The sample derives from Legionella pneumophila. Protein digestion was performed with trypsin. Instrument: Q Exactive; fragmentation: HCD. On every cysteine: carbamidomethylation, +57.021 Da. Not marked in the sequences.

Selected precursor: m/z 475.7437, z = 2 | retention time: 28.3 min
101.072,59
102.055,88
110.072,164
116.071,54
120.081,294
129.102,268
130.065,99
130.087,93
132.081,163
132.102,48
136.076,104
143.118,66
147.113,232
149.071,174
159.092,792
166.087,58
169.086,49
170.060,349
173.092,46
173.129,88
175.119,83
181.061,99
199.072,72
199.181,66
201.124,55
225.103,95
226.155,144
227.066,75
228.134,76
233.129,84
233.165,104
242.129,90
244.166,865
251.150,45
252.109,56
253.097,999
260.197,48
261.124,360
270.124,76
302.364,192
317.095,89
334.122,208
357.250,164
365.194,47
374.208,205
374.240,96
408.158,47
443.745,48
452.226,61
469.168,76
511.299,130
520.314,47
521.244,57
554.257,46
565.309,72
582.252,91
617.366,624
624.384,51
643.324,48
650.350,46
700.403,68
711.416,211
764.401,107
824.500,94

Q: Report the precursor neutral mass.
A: Result 949.473 Da; calc: (m/z − 1.00728) × 2.

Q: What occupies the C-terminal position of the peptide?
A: That is lysine (K).

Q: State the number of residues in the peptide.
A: The peptide is 7 residues long.

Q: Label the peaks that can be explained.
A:
- y1-H2O+, 129.102
- y1-NH3+, 130.087
- immonium Y, 136.076
- y1+, 147.113
- immonium W, 159.092
- y2-H2O+, 226.155
- y2+, 244.166
- b2-CH4SO+, 270.124
- b2+, 334.122
- y3+, 357.250
- int. PYL, 374.208
- int. M[Oxidation]PY, 408.158
- precursor-CH4SO++, 443.745
- y4+, 520.314
- int. M[Oxidation]PYL, 521.244
- y5+, 617.366
- b5-CH4SO+, 643.324
- y6-CH4SO+, 700.403
- y6+, 764.401

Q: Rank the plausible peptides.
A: WM[Oxidation]PYLPK (99%)
Probable co-eluting peptide: QDEGGLLSLHNIK (3+), giving y2+ 260.197, y3+ 374.240, y4+ 511.299, y5+ 624.384, y6+ 711.416, y7+ 824.500